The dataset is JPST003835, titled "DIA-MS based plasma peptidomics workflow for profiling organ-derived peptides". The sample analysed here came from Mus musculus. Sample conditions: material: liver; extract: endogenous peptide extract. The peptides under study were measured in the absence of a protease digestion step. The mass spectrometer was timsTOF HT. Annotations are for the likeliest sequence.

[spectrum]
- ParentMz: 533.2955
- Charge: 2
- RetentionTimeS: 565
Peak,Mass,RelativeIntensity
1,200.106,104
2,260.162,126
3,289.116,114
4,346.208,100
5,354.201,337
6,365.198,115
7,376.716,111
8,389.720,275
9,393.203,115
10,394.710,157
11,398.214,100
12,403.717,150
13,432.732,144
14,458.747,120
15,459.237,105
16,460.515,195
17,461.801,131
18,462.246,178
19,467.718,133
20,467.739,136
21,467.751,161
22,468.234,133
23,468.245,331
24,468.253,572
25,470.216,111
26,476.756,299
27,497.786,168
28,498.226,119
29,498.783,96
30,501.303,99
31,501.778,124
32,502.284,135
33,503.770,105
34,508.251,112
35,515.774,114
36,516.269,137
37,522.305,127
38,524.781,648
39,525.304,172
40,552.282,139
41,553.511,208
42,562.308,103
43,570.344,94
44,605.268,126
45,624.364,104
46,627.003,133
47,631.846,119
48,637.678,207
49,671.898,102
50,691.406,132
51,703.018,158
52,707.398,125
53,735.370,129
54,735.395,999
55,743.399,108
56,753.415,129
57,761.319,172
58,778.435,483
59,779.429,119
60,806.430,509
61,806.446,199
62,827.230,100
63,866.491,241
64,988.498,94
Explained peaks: y2 +QL at 260.162 | y4 +HA at 468.253 | y6 +RE at 753.415 | y7 +L at 866.491 | y8 2+ +Q at 497.786 | b2 +AQ at 200.106 | b6 at 735.395 | b7 +A at 806.430 | b7 2+ at 403.717 | b8 2+ +Q at 467.751 | b7-H2O 2+ at 394.710 | b8-H2O 2+ at 458.747 | b8-NH3 2+ at 459.237 | a6 at 707.398 | a7 at 778.435 | prec-NH3 2+ at 524.781
Putative peptide: AQLREHAQL
Confidence: good, 95%
Next best: none in contention
Elemental formula: C45H76N16O14; Intensity explained: 41%; Bonds covered: 7 of 8; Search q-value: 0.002; Protein match: Angiopoietin-related protein 6 (Angptl6, Q8R0Z6); Location: 150-158; Order not shown by the fragments: R4-E5